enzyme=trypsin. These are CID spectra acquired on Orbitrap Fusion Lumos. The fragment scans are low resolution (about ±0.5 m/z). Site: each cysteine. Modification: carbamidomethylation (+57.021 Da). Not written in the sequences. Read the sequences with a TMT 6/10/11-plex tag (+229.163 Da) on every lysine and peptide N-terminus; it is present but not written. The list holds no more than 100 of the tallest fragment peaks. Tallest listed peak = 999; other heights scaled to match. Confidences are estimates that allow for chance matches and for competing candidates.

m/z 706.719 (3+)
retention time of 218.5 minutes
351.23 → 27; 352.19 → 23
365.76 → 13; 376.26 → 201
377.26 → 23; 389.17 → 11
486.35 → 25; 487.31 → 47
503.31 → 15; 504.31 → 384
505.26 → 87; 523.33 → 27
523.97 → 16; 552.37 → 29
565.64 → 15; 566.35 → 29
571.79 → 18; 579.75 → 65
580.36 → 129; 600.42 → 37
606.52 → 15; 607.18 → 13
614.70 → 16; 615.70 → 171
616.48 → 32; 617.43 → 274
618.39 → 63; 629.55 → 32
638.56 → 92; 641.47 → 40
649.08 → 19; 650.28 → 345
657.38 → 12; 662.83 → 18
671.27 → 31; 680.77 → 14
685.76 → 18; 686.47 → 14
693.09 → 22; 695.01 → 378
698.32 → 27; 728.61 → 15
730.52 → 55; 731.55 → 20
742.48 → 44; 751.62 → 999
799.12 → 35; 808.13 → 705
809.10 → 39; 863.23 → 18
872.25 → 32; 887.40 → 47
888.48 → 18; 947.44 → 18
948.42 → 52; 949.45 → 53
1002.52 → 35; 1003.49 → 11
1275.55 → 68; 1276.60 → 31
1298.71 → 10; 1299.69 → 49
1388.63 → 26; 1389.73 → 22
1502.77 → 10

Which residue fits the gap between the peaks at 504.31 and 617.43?
Spacing 113.12 -> leucine or isoleucine (L/I), residue mass 113.08.

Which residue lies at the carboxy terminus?
Lysine, written K.

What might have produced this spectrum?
{"WADDGLDTGDLLLQK": 0.99}

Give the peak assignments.
| m/z | ion |
|---|---|
| 751.62 | b12 2+ |
| 808.13 | b13 2+ |
| 504.31 | y2 |
| 695.01 | b11 2+ |
| 617.43 | y3 |
| 376.26 | y1 |
| 638.56 | b10 2+ |
| 505.26 | y2 isotope |
| 1275.55 | b10 |
| 618.39 | y3 isotope |
| 730.52 | y4 |
| 887.40 | b6 |
| 742.48 | b12-H2O 2+ |
| 600.42 | y3-NH3 |
| 1002.52 | b7 |
| 1276.60 | b10 isotope |
| 552.37 | b8 2+ |
| 1388.63 | b11 |
| 486.35 | y2-H2O |
| 377.26 | y1 isotope |
| 1389.73 | b11 isotope |
| 731.55 | y4 isotope |
| 888.48 | b6 isotope |
| 1003.49 | b7 isotope |

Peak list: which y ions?
y1, y2, y3 and y4.